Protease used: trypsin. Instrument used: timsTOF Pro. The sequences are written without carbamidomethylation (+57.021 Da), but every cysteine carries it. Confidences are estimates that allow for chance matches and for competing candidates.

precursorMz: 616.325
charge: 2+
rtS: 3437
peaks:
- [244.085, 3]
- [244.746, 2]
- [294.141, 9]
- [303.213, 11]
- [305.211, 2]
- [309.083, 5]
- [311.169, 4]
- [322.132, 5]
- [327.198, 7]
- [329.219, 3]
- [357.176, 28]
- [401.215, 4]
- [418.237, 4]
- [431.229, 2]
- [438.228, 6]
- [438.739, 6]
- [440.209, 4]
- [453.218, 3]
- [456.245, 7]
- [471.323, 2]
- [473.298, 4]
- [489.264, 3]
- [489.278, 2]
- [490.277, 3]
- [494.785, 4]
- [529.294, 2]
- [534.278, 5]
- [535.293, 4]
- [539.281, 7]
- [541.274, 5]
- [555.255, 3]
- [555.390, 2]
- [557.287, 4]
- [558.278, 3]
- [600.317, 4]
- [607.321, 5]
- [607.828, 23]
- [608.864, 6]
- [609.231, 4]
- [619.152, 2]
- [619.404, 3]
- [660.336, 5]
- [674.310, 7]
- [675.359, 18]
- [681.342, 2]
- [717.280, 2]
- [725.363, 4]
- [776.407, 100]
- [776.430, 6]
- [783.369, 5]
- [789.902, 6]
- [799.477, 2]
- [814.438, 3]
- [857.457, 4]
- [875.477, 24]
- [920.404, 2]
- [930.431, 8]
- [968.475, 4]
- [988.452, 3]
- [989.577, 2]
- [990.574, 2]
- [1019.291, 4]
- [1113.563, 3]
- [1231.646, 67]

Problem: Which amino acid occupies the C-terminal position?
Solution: The residue is arginine (R).

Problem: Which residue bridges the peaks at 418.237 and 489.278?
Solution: Observed difference: 71.041. Matching residue: alanine (A). Residue mass: 71.037.

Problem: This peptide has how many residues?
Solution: 10 residues in total.

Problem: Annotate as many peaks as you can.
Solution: 303.213 [y2]; 357.176 [b3]; 401.215 [y3-17]; 418.237 [y3]; 438.228 [b4-18]; 456.245 [b4]; 489.278 [y4]; 494.785 [y8(2+)]; 529.294 [a5]; 539.281 [b5-18]; 557.287 [b5]; 607.321 [p-18(2+)]; 675.359 [y5]; 725.363 [b6-18]; 776.407 [y6]; 857.457 [y7-18]; 875.477 [y7]; 1231.646 [p]

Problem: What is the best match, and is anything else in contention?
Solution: ENLVTWADKR
Certainty: 99%

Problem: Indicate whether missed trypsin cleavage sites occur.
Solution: 1 missed: after K9.

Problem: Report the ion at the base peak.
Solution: The identity of the m/z 776.407 peak is y6: the last 6 residues (TWADKR), charge 1+.

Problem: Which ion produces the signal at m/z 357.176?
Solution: At m/z 357.176 the ion is b3, which denotes the first 3 residues (ENL), charge 1+.